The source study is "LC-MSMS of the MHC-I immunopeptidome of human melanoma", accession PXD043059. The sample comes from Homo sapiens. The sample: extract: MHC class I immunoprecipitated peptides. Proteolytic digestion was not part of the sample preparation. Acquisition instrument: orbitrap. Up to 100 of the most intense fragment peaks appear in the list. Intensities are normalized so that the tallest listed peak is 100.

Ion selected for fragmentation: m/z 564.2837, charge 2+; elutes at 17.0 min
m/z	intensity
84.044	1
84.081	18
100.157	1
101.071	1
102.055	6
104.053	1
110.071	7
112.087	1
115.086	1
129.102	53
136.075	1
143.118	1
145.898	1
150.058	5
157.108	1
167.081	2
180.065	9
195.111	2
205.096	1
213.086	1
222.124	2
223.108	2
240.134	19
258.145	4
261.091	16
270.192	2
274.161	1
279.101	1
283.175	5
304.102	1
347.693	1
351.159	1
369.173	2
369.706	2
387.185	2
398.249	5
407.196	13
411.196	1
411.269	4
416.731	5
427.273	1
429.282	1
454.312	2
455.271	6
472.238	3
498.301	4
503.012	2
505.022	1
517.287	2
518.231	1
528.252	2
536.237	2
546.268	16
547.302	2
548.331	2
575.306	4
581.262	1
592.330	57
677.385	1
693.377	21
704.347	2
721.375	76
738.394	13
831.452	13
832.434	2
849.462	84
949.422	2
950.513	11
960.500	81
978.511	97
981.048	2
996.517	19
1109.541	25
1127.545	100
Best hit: RLQGHEKEM
Conf.: 0.99
Modified residues: none | Calculated mass: 1126.5553 Da | Precursor mass error: -2.2 ppm | Backbone bonds with an ion: 7 of 8 | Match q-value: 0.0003 | Protein match: Centromere protein F (CENPF, P49454) | Location: 300-308 | Precursor neutral mass: 1126.553 Da | Order taken from the database: R1-L2
Marked peaks: imm. E-H2O 84.044 | imm. K-NH3 84.081 | imm. Q 101.071 | imm. E 102.055 | imm. M 104.053 | imm. H 110.071 | imm. R-NH3 112.087 | y1 150.058 | internal EK-H2O 240.134 | internal EK 258.145 | y2-H2O 261.091 | b2 270.192 | y2 279.101 | internal EKE 387.185 | b3 398.249 | y3 407.196 | b4 455.271 | y4-H2O 518.231 | y4 536.237 | b5-NH3 575.306 | b5 592.330 | a6 693.377 | b6-NH3 704.347 | b6 721.375 | b7-H2O 831.452 | b7-NH3 832.434 | b7 849.462 | a8 950.513 | b8-H2O 960.500 | b8 978.511